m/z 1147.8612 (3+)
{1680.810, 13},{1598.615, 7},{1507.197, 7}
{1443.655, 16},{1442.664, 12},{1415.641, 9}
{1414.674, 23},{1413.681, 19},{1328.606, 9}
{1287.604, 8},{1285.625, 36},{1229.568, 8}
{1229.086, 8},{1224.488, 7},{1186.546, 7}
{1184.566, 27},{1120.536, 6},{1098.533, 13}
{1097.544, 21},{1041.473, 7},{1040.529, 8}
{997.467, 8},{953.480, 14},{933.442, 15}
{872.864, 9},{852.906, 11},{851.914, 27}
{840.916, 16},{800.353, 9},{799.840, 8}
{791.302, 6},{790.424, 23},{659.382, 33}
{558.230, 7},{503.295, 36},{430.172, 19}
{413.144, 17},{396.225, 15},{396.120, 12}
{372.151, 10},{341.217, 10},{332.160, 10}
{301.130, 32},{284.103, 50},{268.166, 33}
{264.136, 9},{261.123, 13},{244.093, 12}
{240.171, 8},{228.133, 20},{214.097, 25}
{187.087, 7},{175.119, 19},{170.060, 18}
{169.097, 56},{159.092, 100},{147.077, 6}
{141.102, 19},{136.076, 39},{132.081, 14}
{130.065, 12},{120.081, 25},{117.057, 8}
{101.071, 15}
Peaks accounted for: -
Top hit: no peptide assigned

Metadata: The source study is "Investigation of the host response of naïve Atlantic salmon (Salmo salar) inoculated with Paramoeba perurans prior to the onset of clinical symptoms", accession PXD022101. In terms of species, the sample is from Salmo salar. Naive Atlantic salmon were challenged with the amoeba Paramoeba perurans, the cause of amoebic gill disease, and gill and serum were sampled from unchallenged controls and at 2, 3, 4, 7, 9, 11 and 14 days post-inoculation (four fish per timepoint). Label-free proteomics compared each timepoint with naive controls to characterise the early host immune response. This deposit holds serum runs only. Conditions of this sample: material: blood serum. Enzyme: trypsin. Peptides were fragmented with HCD and the spectra were recorded on Q Exactive.